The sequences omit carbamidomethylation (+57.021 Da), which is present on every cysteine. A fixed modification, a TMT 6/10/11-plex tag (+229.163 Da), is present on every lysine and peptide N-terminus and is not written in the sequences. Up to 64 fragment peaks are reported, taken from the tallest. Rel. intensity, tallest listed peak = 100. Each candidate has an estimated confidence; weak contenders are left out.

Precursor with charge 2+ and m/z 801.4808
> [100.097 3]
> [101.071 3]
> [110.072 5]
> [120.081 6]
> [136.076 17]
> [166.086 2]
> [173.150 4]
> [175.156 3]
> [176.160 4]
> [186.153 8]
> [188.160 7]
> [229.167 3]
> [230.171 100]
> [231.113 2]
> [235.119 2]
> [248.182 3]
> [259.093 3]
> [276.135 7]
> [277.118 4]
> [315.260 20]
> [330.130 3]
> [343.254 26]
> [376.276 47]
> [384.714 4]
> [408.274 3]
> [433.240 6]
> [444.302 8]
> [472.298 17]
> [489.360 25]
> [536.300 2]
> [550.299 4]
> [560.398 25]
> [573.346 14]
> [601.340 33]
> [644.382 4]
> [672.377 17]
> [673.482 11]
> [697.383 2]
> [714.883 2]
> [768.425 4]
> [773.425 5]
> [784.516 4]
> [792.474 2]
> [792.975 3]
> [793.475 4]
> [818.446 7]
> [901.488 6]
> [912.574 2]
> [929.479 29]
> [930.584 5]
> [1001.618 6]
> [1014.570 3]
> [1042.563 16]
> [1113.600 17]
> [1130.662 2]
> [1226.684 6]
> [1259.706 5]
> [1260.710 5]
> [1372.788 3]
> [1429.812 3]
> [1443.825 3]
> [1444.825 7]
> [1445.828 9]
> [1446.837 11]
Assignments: -
Assignment: not identified
Neutral mass: 1600.947 Da

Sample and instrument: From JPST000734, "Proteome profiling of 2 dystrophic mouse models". Biological source: Mus musculus. The sample: strain: C57BL/6 background; material: tibialis anterior muscle; health: mixed: healthy and Duchenne muscular dystrophy models; time: 16 weeks of age; multiplexed genotypes: wild type, mdx, mdx52 (3 mice each); fraction: IEF fraction 51. The digest was prepared with trypsin. Fragment spectra were generated by HCD and measured on Q Exactive.